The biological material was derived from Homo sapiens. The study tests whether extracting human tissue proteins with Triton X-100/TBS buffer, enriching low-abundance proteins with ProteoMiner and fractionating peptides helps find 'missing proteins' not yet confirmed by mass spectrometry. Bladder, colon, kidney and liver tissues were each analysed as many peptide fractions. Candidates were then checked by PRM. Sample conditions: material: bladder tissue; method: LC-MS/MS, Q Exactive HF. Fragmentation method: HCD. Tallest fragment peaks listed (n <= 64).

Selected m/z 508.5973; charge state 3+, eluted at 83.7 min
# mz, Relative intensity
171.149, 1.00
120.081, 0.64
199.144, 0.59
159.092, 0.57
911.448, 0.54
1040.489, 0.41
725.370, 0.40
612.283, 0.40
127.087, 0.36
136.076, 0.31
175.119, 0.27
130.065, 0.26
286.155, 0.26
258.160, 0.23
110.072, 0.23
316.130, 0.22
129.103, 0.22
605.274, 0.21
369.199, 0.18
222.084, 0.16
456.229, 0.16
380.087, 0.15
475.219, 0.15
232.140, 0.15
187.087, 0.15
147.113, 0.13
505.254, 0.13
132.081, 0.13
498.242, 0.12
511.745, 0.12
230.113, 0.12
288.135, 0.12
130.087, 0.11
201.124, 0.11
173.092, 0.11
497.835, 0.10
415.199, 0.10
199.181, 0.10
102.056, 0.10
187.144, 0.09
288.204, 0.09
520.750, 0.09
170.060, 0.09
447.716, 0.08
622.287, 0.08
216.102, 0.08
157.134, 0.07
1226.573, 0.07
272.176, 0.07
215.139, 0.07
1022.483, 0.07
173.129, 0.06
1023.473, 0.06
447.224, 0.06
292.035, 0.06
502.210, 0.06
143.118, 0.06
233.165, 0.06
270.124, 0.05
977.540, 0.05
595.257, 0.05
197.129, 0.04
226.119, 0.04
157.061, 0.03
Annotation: 175.119 = y1, 232.140 = y2, 369.199 = y3, 498.242 = y4, 612.283 = y5, 725.370 = y6, 911.448 = y7, 456.229 = y7²⁺, 1040.489 = y8, 520.750 = y8²⁺, 1226.573 = y9, 199.144 = b2, 595.257 = y5-NH3, 447.224 = y7-H2O²⁺, 447.716 = y7-NH3²⁺, 1022.483 = y8-H2O, 1023.473 = y8-NH3, 511.745 = y8-H2O²⁺, 605.274 = y9-NH3²⁺, 171.149 = a2, 258.160 = internal-VW-CO, 286.155 = internal-VW, 288.135 = internal-WE-CO, 316.130 = internal-WE, 415.199 = internal-VWE, 502.210 = internal-WEW, 102.056 = imm E, 110.072 = imm H, 159.092 = imm W
Peptide call: VVVWEWLNEHGR [very strong]
Formula: C71H102N20O18 | Calculated monoisotopic mass: 1522.7681 Da | Mass error: +1.3 ppm | Explained intensity: 60% | Cleavages seen: 10 of 11 | Protein: E3 ubiquitin-protein ligase DTX4 (DTX4, Q9Y2E6) | Position in protein: 7-18 | Taxon: Homo sapiens | Residues the ladder does not order: none